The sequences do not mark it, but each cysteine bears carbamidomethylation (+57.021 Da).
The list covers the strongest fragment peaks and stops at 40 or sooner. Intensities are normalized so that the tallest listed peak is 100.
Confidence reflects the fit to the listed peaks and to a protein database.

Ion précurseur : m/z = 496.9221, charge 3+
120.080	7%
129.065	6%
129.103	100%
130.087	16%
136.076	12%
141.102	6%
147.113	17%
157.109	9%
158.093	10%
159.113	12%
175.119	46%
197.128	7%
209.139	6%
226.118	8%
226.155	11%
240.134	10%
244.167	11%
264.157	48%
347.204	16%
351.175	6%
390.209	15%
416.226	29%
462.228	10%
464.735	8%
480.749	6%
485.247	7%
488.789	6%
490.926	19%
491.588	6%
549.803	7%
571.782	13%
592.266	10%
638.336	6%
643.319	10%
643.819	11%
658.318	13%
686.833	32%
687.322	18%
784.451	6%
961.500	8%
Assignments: 175.119 is y(1), 347.204 is y(3), 462.228 is y(4), 416.226 is y(7)^2, 480.749 is y(8)^2, 658.318 is b(6), 464.735 is b(8)^2, 571.782 is b(10)^2, 157.109 is y(1)-H2O, 158.093 is y(1)-NH3, 643.319 is y(11)-NH3^2, 686.833 is y(12)-NH3^2, 226.118 is b(3)-H2O, 159.113 is a(2), 485.247 is internal-NRVD, 643.819 is y(11)-NH3^2+i
Putative IDs: {"VSGREENRVDATR": 0.99}
Modifications: none; Formula: C58H101N23O23; Calculated monoisotopic mass: 1487.7441 Da; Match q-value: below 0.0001; Protein: Tyrosine-protein phosphatase non-receptor type 14 (PTPN14, Q15678); Protein positions: 878-890; Taxon: Homo sapiens; Neutral mass: 1487.744 Da; Order not shown by the fragments: V1-E5, N7-R8, A11-T12

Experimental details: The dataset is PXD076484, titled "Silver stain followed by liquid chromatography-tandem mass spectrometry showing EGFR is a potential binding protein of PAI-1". The biological material was derived from Homo sapiens. Conditions of this sample: strain: Panc-1; material: pancreatic ductal adenocarcinoma cells; treatment: pull-down with bait Flag-PAI-1; extract: anti-Flag immunoprecipitate. The protease used was trypsin. Recorded with HCD fragmentation (instrument: Q Exactive Plus).